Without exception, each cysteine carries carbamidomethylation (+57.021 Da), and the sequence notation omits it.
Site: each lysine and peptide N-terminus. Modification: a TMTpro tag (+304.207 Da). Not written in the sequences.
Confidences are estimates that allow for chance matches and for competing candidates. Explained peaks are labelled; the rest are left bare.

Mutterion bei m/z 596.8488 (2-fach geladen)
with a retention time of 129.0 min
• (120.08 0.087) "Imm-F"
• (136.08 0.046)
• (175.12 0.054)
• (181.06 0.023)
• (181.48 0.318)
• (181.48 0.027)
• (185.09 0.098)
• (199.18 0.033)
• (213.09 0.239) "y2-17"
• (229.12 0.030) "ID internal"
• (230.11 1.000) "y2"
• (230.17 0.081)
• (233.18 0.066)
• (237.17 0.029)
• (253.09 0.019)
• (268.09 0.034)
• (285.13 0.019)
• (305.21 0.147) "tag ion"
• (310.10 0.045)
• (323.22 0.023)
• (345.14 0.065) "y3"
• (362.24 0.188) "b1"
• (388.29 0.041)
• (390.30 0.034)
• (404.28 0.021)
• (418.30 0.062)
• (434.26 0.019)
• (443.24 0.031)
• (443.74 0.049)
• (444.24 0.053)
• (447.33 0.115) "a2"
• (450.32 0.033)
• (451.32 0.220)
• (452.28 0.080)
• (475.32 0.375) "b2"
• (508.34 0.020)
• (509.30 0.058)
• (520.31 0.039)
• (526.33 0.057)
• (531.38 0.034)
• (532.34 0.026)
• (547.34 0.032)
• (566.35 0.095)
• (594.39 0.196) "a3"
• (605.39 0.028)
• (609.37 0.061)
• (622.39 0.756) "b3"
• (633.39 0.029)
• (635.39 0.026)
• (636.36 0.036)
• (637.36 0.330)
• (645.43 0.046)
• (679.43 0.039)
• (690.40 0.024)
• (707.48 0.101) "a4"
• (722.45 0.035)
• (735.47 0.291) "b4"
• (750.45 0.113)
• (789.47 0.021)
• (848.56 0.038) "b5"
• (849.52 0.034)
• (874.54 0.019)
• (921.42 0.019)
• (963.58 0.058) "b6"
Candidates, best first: {"GLFIIDPN": "confident, 98%"}
Modified residues: only the fixed ones | Monoisotopic mass: 1191.6824 Da | Error: +0.5 ppm | Explained intensity: 57% | Bonds covered: 6 of 7 | Precursor neutral mass: 1191.683 Da | Termini: one end was not made by the enzyme

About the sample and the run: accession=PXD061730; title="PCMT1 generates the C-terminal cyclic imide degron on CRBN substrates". Species in the dataset: Homo sapiens and Mus musculus. Sample details: run type: fraction series; material: hippocampus; tmt channels: wild type and Crbn knockout mice (4 each); fraction: 7. Enzymatic digestion was performed using trypsin. How were the spectra acquired? On Orbitrap Eclipse, using HCD.